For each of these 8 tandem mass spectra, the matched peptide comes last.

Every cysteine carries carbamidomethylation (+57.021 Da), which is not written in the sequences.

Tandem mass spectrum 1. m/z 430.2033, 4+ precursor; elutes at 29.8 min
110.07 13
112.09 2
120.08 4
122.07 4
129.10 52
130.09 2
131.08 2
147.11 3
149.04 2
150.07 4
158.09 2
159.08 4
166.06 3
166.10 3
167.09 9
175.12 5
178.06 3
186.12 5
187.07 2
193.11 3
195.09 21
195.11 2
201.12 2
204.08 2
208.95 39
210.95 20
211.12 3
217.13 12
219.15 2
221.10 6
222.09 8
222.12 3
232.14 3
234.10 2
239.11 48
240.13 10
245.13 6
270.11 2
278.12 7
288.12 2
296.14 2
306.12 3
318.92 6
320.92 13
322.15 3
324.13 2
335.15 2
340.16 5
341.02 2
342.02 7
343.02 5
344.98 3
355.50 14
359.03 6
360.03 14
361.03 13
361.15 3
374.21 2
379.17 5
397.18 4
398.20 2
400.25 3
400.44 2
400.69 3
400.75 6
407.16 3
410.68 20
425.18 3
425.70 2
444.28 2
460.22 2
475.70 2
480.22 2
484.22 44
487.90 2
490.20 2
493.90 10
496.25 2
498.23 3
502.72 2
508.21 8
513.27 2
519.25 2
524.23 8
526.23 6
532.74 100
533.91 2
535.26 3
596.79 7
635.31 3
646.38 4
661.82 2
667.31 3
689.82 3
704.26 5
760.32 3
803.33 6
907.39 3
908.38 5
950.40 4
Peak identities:
y1: 147.11
y12²⁺: 689.82
y12³⁺: 460.22
y13³⁺: 493.90
b2: 239.11
b3: 340.16
b4: 397.18
y1-H2O: 129.10
y1-NH3: 130.09
y2-H2O: 186.12
b2-H2O: 221.10
b3-H2O: 322.15
b4-H2O: 379.17
b5-NH3: 508.21
a2: 211.12
precursor-H2O⁴⁺: 425.70
imm(H): 110.07
imm(F): 120.08
What it could be:
#1 THTGQKPFACPECGK 90%
Calculated monoisotopic mass: 1716.7712 Da; Precursor error: +7.5 ppm; Bonds covered: 4 of 14

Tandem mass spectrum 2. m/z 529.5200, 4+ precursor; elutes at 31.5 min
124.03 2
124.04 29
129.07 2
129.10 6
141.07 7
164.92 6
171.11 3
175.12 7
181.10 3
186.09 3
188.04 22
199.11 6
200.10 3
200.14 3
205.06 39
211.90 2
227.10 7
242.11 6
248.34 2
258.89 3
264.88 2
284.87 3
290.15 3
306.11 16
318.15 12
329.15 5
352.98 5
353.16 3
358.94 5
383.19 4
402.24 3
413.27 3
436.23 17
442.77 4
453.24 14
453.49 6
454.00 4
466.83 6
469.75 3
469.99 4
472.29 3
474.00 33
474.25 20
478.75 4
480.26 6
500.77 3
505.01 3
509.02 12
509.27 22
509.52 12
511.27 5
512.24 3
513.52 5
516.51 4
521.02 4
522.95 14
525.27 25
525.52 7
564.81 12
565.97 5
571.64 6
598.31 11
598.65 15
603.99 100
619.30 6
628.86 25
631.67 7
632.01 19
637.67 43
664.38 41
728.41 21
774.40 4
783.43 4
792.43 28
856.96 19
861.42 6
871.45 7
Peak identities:
y1: 175.12
y3: 402.24
y10²⁺: 628.86
y11²⁺: 664.38
y12²⁺: 728.41
y13²⁺: 792.43
y14²⁺: 856.96
y14³⁺: 571.64
y15³⁺: 603.99
y15⁴⁺: 453.24
y16³⁺: 637.67
b2: 205.06
b3: 306.11
y13-H2O²⁺: 783.43
b2-CH4SO: 141.07
b3-CH4SO: 242.11
precursor-CH4SO⁴⁺: 513.52
precursor-NH3⁴⁺: 525.27
TP-CO internal: 171.11
TP-H2O internal: 181.10
TP internal: 199.11
QA internal: 200.10
PE internal: 227.10
y15⁴⁺ 13C: 453.49
precursor-NH3⁴⁺ 13C: 525.52
What it could be:
#1 GM[Oxidation]TPEQQAAIRKEQEVQR 99%
Calculated monoisotopic mass: 2114.0539 Da; Precursor error: -1.4 ppm; Bonds covered: 9 of 17

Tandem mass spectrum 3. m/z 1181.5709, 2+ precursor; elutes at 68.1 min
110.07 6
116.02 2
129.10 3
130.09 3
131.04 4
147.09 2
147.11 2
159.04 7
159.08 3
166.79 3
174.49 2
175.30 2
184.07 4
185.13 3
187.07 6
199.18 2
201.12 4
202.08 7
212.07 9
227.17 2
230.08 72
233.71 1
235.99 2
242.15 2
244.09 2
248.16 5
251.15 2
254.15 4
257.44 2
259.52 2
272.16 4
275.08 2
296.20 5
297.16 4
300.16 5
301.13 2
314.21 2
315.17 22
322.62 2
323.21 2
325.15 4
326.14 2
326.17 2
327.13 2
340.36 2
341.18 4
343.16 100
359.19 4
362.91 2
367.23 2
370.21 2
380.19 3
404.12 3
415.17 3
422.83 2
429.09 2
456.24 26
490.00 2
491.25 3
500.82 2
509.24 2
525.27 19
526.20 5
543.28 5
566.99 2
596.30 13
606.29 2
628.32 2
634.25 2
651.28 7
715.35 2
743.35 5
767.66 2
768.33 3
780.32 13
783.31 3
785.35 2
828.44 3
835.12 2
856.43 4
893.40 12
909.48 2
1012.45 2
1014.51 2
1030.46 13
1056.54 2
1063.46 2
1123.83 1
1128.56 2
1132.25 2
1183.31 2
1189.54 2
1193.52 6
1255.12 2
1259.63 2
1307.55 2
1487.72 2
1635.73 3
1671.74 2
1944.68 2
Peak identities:
y1: 147.11
y2: 248.16
y4: 491.25
y5: 651.28
y6: 780.32
y7: 893.40
y8: 1030.46
y9: 1193.52
y10: 1307.55
y13: 1635.73
b1: 159.04
b2: 230.08
b3: 343.16
b4: 456.24
b5: 543.28
b15²⁺: 856.43
y1-H2O: 129.10
y1-NH3: 130.09
y3-H2O: 359.19
y5-NH3: 634.25
y8-H2O: 1012.45
b2-H2O: 212.07
b3-H2O: 325.15
b5-H2O: 525.27
b6-H2O: 596.30
a1: 131.04
a2: 202.08
a3: 315.17
SA internal: 159.08
AL internal: 185.13
LS internal: 201.12
IQ internal: 242.15
NE internal: 244.09
HL internal: 251.15
LSA-H2O internal: 254.15
LSA internal: 272.16
CN internal: 275.08
LLS-H2O internal: 296.20
YH internal: 301.13
LLS internal: 314.21
HLE internal: 380.19
ECN internal: 404.12
NYH internal: 415.17
imm(H): 110.07
What it could be:
#1 [Carbamyl]-DALLSALSIQNYHLECNETK 99%
Calculated monoisotopic mass: 2361.1271 Da; Precursor error: +0.1 ppm; Bonds covered: 15 of 19

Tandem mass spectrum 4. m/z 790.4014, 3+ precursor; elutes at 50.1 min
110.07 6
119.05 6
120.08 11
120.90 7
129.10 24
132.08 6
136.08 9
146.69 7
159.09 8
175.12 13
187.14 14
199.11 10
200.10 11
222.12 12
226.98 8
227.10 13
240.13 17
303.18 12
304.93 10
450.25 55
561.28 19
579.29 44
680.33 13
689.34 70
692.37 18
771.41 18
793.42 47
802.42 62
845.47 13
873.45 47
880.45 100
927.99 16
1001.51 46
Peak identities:
y1: 175.12
y2: 303.18
y3: 450.25
y4: 579.29
y5: 692.37
y6: 793.42
y7: 880.45
b4: 561.28
b5: 689.34
b6: 802.42
b7: 873.45
b8: 1001.51
AQ internal: 200.10
imm(F): 120.08
What it could be:
#1 RFEQQLAQTDGTLSTLEFQR at M+1 90%
Calculated monoisotopic mass: 2367.1819 Da; Bonds covered: 12 of 19

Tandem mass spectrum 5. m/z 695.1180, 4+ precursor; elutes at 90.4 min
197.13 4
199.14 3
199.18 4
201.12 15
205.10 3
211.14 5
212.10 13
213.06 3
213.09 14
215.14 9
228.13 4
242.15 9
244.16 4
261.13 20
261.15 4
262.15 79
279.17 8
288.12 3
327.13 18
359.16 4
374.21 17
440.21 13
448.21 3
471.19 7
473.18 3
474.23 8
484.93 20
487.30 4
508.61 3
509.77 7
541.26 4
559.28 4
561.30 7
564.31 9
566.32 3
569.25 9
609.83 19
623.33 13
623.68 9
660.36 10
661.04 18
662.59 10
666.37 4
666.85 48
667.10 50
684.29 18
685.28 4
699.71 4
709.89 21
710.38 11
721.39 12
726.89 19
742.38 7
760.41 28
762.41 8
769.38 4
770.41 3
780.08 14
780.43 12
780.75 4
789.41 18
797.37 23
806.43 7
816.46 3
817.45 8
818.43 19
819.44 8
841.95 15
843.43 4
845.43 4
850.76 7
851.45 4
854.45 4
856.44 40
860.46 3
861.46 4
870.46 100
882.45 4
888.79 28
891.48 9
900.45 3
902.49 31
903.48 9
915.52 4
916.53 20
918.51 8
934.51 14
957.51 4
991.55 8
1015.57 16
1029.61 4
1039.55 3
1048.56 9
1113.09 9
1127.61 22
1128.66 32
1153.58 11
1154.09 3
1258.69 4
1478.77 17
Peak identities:
y2: 262.15
y4: 474.23
y8²⁺: 509.77
y9²⁺: 566.32
y10²⁺: 609.83
y11²⁺: 666.37
y12²⁺: 709.89
y13²⁺: 760.41
y14²⁺: 841.95
y15²⁺: 870.46
y16²⁺: 934.51
y16³⁺: 623.33
y17³⁺: 661.04
y18²⁺: 1048.56
y19²⁺: 1113.09
y19³⁺: 742.38
y20³⁺: 780.08
y21³⁺: 818.43
y22³⁺: 856.44
y23³⁺: 888.79
y23⁴⁺: 666.85
b2: 211.14
b4: 440.21
b7: 797.37
y7-NH3: 854.45
y15-H2O²⁺: 861.46
y18-H2O²⁺: 1039.55
a7: 769.38
SL internal: 201.12
PN internal: 212.10
PN[Deamidated] internal: 213.09
LQ internal: 242.15
PND internal: 327.13
DLED internal: 473.18
PNDLE internal: 569.25
PNDLED internal: 684.29
y23⁴⁺ 13C: 667.10
What it could be:
#1 LPNDLEDLKGYTSLSLFLQRPN[Deamidated]SR 99%
Calculated monoisotopic mass: 2776.4396 Da; Precursor error: +1.2 ppm; Bonds covered: 18 of 23

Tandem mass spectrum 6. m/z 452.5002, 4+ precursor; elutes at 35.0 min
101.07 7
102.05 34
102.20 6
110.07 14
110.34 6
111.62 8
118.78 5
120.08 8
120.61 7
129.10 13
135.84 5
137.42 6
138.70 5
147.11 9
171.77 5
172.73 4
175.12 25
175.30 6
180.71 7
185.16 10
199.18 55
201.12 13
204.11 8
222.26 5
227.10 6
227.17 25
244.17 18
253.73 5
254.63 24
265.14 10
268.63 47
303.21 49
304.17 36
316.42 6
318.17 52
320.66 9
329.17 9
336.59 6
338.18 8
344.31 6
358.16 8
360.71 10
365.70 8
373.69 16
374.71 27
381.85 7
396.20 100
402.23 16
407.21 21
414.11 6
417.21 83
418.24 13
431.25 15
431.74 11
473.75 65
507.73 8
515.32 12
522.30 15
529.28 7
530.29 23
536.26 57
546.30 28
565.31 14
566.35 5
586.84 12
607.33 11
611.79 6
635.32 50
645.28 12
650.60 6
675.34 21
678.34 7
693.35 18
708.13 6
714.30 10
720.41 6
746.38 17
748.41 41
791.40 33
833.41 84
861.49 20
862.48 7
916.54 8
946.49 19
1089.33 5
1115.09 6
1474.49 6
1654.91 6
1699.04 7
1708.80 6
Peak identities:
y1: 175.12
y2: 303.21
y3: 418.24
y4: 546.30
y5: 675.34
y6: 746.38
y6²⁺: 373.69
y7: 833.41
y7²⁺: 417.21
y8: 946.49
y8²⁺: 473.75
y9²⁺: 530.29
y10²⁺: 586.84
b3: 407.21
b3²⁺: 204.11
b4: 536.26
b4²⁺: 268.63
b5: 635.32
b5²⁺: 318.17
b6: 748.41
b6²⁺: 374.71
b7: 861.49
b7²⁺: 431.25
y4-NH3²⁺: 265.14
y5-H2O²⁺: 329.17
b6-H2O²⁺: 365.70
b9-H2O²⁺: 522.30
a5: 607.33
a6: 720.41
LL-CO internal: 199.18
IS internal: 201.12
LL internal: 227.17
imm(Q): 101.07
imm(E): 102.05
imm(H): 110.07
What it could be:
#1 [Acetyl]-ARHEVLLISAEQDKR 99%
Calculated monoisotopic mass: 1805.9748 Da; Precursor error: -1.7 ppm; Bonds covered: 12 of 14

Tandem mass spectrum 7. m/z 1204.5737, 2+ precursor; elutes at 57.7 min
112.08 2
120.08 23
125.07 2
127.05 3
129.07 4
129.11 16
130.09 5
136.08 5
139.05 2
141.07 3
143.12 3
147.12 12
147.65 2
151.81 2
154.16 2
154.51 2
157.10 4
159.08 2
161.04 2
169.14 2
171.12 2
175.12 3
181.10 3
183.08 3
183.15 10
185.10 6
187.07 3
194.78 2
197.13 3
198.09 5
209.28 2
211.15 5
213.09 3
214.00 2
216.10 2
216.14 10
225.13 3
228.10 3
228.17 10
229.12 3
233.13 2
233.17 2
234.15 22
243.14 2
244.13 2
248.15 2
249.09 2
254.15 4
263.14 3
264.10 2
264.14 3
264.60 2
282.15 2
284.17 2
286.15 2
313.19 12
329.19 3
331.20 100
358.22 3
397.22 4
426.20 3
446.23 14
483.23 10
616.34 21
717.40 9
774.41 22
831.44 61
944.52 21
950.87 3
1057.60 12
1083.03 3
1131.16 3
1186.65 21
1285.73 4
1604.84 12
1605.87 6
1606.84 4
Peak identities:
y1: 147.12
y2: 234.15
y3: 331.20
y4: 446.23
y6: 616.34
y7: 717.40
y8: 774.41
y9: 831.44
y10: 944.52
y11: 1057.60
y12: 1186.65
y13: 1285.73
y16: 1604.84
y1-H2O: 129.11
y1-NH3: 130.09
y2-H2O: 216.14
y3-H2O: 313.19
AG internal: 129.07
SA-H2O internal: 141.07
GI-CO internal: 143.12
PS-CO internal: 157.10
SA internal: 159.08
GI internal: 171.12
PS internal: 185.10
EG internal: 187.07
SAG-H2O internal: 198.09
DP internal: 213.09
SAG internal: 216.10
EL-H2O internal: 225.13
VE internal: 229.12
EL internal: 243.14
IGD internal: 286.15
LGGT internal: 329.19
imm(F): 120.08
What it could be:
#1 [Acetyl]-SSAGCEGIGDFVELLGGTGLDPSK 90%
Calculated monoisotopic mass: 2407.1213 Da; Precursor error: +4.8 ppm; Bonds covered: 13 of 23

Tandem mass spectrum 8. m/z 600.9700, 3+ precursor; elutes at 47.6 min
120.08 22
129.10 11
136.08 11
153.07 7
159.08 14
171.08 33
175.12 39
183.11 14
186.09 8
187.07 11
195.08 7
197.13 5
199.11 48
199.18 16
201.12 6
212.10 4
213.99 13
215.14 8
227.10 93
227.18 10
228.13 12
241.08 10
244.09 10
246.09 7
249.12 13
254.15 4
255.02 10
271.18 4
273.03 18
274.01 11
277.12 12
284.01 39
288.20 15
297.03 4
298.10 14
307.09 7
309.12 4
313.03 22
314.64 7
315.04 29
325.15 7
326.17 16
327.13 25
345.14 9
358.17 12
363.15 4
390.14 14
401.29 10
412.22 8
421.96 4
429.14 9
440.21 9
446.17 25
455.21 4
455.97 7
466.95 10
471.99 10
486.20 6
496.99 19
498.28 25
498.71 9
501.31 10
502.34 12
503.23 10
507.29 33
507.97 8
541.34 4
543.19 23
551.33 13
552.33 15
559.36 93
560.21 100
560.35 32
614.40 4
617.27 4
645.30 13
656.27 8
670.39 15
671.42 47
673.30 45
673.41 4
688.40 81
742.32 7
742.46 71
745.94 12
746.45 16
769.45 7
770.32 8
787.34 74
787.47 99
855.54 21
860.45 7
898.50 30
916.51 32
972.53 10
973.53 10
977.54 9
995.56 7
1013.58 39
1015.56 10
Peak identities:
y1: 175.12
y2: 288.20
y3: 401.29
y4: 502.34
y5: 559.36
y6: 688.40
y7: 787.47
y8: 916.51
y9²⁺: 507.29
y2-NH3: 271.18
y5-H2O: 541.34
y6-H2O: 670.39
y7-H2O: 769.45
y8-H2O: 898.50
y9-H2O: 995.56
y9-H2O²⁺: 498.28
b2-H2O: 241.08
b3-H2O: 298.10
b4-H2O: 429.14
b5-H2O: 543.19
b6-H2O: 656.27
b7-H2O: 770.32
PEV internal: 326.17
SGMN internal: 390.14
NPEV internal: 440.21
What it could be:
#1 [Acetyl]-ESGMNLNPEVEGTLIR 90%
Calculated monoisotopic mass: 1799.8724 Da; Precursor error: +8.8 ppm; Bonds covered: 9 of 15

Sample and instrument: The biological source of the sample is Homo sapiens. Proteins were cut into peptides with trypsin. The method of fragmentation was HCD.